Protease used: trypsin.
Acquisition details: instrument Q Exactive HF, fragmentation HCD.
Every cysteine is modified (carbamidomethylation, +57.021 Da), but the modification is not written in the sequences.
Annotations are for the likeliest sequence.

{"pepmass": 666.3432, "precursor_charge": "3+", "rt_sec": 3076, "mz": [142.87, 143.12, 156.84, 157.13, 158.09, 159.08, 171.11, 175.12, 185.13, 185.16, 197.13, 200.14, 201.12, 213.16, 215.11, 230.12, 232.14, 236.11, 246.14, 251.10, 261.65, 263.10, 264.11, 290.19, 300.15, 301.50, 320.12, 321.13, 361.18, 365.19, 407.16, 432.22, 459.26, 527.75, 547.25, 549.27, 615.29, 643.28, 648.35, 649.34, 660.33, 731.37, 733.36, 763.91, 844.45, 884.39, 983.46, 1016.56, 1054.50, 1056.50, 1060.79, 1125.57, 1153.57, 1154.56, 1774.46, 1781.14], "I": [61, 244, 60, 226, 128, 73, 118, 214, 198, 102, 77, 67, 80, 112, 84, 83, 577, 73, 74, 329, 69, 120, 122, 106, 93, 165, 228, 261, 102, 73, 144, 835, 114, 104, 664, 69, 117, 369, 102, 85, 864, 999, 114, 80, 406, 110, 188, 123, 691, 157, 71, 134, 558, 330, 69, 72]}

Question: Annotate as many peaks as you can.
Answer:
731.37	y7
660.33	y6
432.22	y4
1054.50	b10
547.25	y5
232.14	y2
1153.57	b11
844.45	y8
643.28	b5
251.10	a2
143.12	int. VA-28
157.13	int. LA-28
175.12	y1
185.13	int. LA
983.46	b9
407.16	b3
1125.57	a11
158.09	y1-17
171.11	int. VA
615.29	a5
213.16	int. VL
884.39	b8
527.75	b10^2+
361.18	y3
185.16	int. VL-28
300.15	int. ALD
215.11	y2-17

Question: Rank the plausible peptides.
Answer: DYQVHPGSVAVLALDAEGR, near certain, 99%

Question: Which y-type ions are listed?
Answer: y1, y2, y3, y4, y5, y6, y7 and y8.

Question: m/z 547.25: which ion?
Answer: m/z 547.25 = y5; the last 5 residues (DAEGR), charge 1+.